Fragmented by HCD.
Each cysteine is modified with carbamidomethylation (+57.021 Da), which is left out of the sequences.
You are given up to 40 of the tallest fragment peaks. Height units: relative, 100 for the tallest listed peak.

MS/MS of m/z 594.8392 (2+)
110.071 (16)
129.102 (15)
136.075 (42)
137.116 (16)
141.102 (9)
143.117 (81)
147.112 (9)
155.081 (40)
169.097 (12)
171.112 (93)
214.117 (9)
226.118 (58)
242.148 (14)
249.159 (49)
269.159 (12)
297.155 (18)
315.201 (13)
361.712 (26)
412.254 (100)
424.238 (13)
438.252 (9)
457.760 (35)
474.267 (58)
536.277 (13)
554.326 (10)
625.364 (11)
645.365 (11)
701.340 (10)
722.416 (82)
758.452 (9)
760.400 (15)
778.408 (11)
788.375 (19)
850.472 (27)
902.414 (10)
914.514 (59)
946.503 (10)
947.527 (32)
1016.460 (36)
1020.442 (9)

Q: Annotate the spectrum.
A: 147.112 = y1 +K, 315.201 = y3 +PA, 412.254 = y4 +P, 554.326 = y6 +AA, 625.364 = y7 +A, 722.416 = y8 +P, 361.712 = y8^2+, 850.472 = y10 +GA, 947.527 = y11 +P, 474.267 = y11^2+, 171.112 = b2 +VA, 242.148 = b3 +A, 129.102 = y1-18, 143.117 = a2, 141.102 = int. AP-28, 155.081 = int. PG, 169.097 = int. AP, 214.117 = int. AAA, 226.118 = int. APG, 297.155 = int. AAPG

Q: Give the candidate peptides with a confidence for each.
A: {"VAAPGAPAAAPPAK": "99%"}

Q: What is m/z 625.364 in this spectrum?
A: That peak, m/z 625.364, is y7: the last 7 residues (AAAPPAK), charge 1+.

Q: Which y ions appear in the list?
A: y1, y3, y4, y6, y7, y8, y10 and y11.

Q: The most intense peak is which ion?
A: The peak at m/z 412.254 is the ion y4, which here means the last 4 residues (PPAK), charge 1+.

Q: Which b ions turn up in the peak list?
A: b2 and b3.